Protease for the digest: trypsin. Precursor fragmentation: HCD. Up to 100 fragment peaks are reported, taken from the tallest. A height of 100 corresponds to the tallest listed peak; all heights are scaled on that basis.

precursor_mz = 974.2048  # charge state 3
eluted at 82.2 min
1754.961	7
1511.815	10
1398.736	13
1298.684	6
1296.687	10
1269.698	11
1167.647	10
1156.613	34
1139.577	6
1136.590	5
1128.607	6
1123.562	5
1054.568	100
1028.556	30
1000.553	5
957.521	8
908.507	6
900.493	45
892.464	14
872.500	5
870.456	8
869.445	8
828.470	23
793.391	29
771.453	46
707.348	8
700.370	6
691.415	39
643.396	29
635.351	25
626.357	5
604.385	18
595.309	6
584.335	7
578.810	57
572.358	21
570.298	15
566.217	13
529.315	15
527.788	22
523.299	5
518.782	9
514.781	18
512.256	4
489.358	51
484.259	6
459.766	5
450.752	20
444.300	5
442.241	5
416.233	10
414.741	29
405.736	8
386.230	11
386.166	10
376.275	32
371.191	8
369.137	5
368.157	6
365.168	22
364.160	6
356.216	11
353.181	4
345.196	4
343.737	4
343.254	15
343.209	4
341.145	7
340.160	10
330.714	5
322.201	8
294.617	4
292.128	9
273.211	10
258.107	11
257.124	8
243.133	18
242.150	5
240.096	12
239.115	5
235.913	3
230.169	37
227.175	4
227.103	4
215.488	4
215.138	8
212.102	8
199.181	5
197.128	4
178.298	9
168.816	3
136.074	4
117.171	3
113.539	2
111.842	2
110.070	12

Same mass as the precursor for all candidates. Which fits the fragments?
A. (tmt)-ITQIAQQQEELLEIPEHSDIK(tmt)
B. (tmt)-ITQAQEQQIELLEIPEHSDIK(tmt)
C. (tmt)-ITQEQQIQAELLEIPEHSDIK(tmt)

Result: B, (tmt)-ITQAQEQQIELLEIPEHSDIK(tmt).

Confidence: 99%
Identified fragments:
376.275  y1+
489.358  y2+
604.385  y3+
691.415  y4+
828.470  y5+
414.741  y5++
957.521  y6+
1054.568  y7+
527.788  y7++
1167.647  y8+
584.335  y8++
1296.687  y9+
343.254  b1+
444.300  b2+
572.358  b3+
643.396  b4+
771.453  b5+
900.493  b6+
1028.556  b7+
1156.613  b8+
1269.698  b9+
1398.736  b10+
1511.815  b11+
405.736  y5-H2O++
518.782  y7-H2O++
1139.577  b8-NH3+
872.500  a6+
1000.553  a7+
199.181  LL-CO internal
215.138  IE-CO internal
227.103  PE internal
227.175  LL internal
240.096  QE-H2O internal
242.150  QI internal
243.133  IE internal
257.124  QQ internal
258.107  QE internal
353.181  QIE-H2O internal
356.216  IEL internal
364.160  PEH internal
368.157  QEQ-H2O internal
371.191  QIE internal
386.166  QEQ internal
566.217  PEHSD internal
110.070  immonium H
230.169  whole tag